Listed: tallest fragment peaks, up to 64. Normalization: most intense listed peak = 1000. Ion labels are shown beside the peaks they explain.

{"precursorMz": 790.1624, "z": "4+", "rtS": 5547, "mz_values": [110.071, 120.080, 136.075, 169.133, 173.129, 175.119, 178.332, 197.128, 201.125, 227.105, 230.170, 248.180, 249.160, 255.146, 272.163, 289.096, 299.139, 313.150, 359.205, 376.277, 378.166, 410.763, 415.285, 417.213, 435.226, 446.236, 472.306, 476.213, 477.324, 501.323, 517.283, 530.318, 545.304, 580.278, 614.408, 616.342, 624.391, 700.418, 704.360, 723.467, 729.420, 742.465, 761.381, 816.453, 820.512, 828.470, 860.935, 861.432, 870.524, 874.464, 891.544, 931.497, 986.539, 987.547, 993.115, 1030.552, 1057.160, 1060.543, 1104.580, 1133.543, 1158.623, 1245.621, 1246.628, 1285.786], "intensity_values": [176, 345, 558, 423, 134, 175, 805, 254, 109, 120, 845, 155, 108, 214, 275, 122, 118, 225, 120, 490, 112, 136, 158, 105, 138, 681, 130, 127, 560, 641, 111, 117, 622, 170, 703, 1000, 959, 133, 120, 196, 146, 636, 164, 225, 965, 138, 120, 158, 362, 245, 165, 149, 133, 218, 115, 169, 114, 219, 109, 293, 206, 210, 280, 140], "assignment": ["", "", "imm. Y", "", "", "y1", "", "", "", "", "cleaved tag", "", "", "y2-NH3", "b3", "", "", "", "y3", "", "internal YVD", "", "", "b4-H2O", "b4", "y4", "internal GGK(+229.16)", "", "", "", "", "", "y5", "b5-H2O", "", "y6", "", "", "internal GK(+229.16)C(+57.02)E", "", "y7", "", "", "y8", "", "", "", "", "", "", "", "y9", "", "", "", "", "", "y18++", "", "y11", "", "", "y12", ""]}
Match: SALYYVDLIGGK(+229.16)C(+57.02)ELLSDDSLAVSSPR, probability 99%
Mods: a TMT 6/10/11-plex tag on K12 and carbamidomethylation on C13
Chemical formula: C136[13C]4H226N33[15N]O46S
Matched intensity: 36%
From protein: Acylamino-acid-releasing enzyme (APEH, P13798)
Location: 280-306
Taxon: Homo sapiens
Precursor neutral mass: 3156.620 Da
Stretches of unproven order: S1-L3, Y5-I9, G10-L15, S17-D18, S25-P26

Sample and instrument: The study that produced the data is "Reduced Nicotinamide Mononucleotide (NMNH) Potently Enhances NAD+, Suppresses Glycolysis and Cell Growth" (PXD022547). organism=Homo sapiens. The study tests whether reduced nicotinamide mononucleotide (NMNH) raises NAD+ and NADH more strongly than NMN and how it affects glycolysis, the TCA cycle and cell growth. Proteomics of human cultured cells treated with NMNH or control used TMT sixplex labelling, so each run holds a mix of conditions, apparently split into HPLC fractions. The sample: material: cultured cells. Proteins were subjected to digestion with trypsin. The fragmentation method was HCD, and the measurements were made on Orbitrap Fusion Lumos.